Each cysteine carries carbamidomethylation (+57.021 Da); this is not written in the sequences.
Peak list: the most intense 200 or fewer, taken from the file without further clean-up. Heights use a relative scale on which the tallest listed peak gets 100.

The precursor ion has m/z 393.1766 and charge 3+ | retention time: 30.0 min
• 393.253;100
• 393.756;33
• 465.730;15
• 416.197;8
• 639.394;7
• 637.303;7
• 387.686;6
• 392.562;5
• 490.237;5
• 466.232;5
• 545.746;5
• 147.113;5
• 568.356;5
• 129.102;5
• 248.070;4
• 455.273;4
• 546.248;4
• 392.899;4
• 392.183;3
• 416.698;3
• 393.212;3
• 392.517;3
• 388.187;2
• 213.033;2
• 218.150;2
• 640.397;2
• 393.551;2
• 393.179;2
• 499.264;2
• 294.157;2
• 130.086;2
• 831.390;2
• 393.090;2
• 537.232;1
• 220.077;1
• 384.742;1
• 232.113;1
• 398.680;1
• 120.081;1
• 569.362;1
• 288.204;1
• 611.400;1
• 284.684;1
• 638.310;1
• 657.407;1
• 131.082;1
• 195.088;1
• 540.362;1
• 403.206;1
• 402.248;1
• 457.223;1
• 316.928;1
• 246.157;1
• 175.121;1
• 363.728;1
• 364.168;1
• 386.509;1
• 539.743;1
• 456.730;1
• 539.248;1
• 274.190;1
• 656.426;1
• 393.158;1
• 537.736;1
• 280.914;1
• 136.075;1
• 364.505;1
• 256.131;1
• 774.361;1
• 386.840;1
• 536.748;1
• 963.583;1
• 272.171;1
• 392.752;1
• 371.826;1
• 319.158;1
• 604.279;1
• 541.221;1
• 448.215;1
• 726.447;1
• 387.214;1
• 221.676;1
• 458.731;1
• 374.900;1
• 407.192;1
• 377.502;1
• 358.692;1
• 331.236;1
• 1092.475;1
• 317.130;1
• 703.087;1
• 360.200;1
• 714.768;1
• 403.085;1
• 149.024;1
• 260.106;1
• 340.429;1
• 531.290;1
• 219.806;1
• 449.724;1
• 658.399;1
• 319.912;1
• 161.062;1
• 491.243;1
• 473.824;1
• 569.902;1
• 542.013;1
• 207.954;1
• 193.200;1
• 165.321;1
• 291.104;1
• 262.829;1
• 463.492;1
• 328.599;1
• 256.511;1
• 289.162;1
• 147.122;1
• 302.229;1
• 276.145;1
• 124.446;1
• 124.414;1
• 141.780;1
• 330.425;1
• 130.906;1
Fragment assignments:
y_1 +R 175.121
y_2 +N 289.162
y_3 +N 403.206
y_4 +S 490.237
y_5 +F 637.303
y_5++ 319.158
y_6 +H 774.361
y_6++ 387.686
y_7 +G 831.390
y_7++ 416.197
y_8++ +V 465.730
y_9++ +C 545.746
y_9+++ 364.168
b_2 +SC 248.070
b_5 +VGH 541.221
y_7-H2O++ 407.192
y_8-H2O++ 456.730
y_8-NH3++ 457.223
y_9-H2O++ 536.748
y_9-NH3++ 537.232
a_2 220.077
precursor+++ 393.179
internal GH 195.088
internal CV-CO 232.113
internal CV 260.106
internal VGH 294.157
internal CVG 317.130
immonium F 120.081
y_9+++ iso1 364.505
y_6++ iso1 388.187
y_7++ iso1 416.698
y_8++ iso1 466.232
y_4 iso1 491.243
y_9-NH3++ iso1 537.736
y_9++ iso1 546.248
y_5 iso1 638.310
Sequence: SCVGHFSNNR [very strong, 99%]
Modifications: only the fixed ones
Monoisotopic mass: 1176.5094 Da
Bonds covered: 9 of 9
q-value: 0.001
Measured neutral mass: 1176.508 Da
Residues the ladder does not order: none

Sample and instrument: This one is from Schizosaccharomyces pombe. The protease here was trypsin. Fragment spectra were generated by HCD and measured on LTQ Orbitrap Elite.